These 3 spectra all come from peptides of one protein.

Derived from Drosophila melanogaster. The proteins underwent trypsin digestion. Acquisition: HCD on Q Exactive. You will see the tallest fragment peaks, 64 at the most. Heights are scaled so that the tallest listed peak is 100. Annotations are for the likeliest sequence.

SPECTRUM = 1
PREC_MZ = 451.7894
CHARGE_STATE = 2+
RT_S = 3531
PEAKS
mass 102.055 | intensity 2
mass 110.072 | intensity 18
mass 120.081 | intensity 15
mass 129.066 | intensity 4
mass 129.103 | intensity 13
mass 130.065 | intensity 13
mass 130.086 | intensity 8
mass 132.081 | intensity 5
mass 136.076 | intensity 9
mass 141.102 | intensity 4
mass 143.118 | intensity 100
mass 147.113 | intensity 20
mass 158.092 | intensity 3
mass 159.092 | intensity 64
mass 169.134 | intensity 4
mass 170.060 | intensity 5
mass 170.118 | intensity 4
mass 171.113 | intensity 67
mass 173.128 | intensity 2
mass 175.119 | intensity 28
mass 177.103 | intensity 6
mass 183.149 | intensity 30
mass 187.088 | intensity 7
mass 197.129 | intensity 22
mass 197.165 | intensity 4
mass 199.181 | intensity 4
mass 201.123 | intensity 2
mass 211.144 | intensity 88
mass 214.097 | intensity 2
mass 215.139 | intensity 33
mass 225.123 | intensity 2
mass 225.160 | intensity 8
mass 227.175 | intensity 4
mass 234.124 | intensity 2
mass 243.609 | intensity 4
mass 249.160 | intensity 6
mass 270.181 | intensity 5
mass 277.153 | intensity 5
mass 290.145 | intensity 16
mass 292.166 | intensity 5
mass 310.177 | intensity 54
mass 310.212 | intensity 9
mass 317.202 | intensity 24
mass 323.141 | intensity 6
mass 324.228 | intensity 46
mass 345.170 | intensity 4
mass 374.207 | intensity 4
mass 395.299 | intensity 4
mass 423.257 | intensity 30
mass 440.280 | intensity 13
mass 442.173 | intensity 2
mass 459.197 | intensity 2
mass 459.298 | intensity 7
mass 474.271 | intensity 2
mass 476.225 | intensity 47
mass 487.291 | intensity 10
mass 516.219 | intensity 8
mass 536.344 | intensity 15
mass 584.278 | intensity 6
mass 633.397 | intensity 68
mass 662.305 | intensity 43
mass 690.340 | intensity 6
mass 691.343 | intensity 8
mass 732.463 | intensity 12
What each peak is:
* 147.113 = y1
* 310.177 = y2
* 423.257 = y3
* 536.344 = y4
* 633.397 = y5
* 317.202 = y5^2
* 732.463 = y6
* 171.113 = b2
* 270.181 = b3
* 129.103 = y1-H2O
* 130.086 = y1-NH3
* 292.166 = y2-H2O
* 143.118 = a2
* 310.212 = internal LVP
* 324.228 = internal PLI
* 487.291 = internal PLIY
* 136.076 = Imm-Y
Best candidate: GLVPLIYK, confident

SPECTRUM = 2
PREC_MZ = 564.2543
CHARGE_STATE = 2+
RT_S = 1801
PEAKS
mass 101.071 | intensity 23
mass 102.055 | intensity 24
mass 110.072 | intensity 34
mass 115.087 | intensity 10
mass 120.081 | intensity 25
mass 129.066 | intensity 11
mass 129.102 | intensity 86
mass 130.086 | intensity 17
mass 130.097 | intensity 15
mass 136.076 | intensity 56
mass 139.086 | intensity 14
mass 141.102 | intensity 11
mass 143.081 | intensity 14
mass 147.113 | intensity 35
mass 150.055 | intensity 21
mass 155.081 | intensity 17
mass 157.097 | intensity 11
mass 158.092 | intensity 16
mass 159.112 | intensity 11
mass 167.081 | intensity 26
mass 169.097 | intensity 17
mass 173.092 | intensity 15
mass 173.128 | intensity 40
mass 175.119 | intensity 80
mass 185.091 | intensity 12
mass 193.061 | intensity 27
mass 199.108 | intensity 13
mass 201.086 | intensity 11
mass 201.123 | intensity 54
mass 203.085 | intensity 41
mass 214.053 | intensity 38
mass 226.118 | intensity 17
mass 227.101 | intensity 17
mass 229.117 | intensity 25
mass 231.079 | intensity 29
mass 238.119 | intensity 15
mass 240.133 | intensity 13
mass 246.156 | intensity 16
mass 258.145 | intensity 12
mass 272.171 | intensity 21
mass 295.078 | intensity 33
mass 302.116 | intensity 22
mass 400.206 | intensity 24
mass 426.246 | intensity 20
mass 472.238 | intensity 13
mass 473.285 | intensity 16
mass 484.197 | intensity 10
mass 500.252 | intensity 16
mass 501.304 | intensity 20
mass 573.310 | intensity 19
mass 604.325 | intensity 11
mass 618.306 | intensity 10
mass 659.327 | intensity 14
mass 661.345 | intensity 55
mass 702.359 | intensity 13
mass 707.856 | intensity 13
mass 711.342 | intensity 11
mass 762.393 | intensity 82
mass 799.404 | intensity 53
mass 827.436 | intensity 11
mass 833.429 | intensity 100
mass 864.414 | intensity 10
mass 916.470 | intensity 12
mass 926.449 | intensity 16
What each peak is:
* 175.119 = y1
* 246.156 = y2
* 473.285 = y4
* 604.325 = y5
* 661.345 = y6
* 762.393 = y7
* 833.429 = y8
* 295.078 = b2
* 158.092 = y1-NH3
* 916.470 = y9-CH4SO
* 231.079 = b2-CH4SO
* 302.116 = b3-CH4SO
Best candidate: M[Oxidation]M[Oxidation]ATGMNIAR, confident

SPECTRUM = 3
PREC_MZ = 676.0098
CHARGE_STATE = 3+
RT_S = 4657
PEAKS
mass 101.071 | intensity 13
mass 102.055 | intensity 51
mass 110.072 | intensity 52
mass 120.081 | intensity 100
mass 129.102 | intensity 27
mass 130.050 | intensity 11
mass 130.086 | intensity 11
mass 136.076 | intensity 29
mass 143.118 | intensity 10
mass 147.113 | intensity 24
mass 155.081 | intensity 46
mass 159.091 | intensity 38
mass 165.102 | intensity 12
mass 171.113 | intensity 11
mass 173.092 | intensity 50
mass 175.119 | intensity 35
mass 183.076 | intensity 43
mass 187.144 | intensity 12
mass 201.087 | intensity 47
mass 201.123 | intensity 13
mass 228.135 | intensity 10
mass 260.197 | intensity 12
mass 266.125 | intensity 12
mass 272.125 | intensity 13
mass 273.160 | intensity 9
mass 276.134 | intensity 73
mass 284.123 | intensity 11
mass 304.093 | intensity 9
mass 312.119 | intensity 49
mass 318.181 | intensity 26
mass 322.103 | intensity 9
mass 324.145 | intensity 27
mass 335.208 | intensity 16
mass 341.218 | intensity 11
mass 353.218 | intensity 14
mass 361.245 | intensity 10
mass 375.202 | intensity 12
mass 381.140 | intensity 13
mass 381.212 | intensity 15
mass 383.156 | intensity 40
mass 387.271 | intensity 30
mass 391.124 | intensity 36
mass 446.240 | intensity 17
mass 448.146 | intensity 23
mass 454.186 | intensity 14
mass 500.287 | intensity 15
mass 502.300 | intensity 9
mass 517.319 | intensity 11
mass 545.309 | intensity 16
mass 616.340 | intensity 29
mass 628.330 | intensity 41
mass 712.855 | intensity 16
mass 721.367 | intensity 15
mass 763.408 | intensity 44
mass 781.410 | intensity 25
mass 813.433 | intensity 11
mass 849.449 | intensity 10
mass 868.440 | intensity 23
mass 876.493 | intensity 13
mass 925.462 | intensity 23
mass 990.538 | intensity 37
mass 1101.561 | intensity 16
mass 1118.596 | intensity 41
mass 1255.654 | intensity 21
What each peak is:
* 175.119 = y1
* 387.271 = y3
* 502.300 = y4
* 616.340 = y5
* 763.408 = y6
* 876.493 = y7
* 990.538 = y8
* 1118.596 = y9
* 1255.654 = y10
* 628.330 = y10^2
* 721.367 = y11^2
* 813.433 = y13^2
* 201.087 = b2
* 1101.561 = y9-NH3
* 712.855 = y11-NH3^2
* 183.076 = b2-H2O
* 312.119 = b3-H2O
* 383.156 = b4-H2O
* 102.055 = a1
* 173.092 = a2
* 228.135 = internal NL
* 266.125 = internal HQ
* 272.125 = internal AEA
* 324.145 = internal WH
* 375.202 = internal NLF
* 101.071 = Imm-Q
* 110.072 = Imm-H
* 120.081 = Imm-F
* 159.091 = Imm-W
Best candidate: EAEAALWHQNLFNDLVR, confident

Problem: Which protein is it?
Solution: Pyruvate kinase (Pyk, O62619).

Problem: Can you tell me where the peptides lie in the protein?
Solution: MMATGMNIAR (67-76), EAEAALWHQNLFNDLVR (387-403), GLVPLIYK (470-477).

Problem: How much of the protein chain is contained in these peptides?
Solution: 35 of its 533 residues (7%).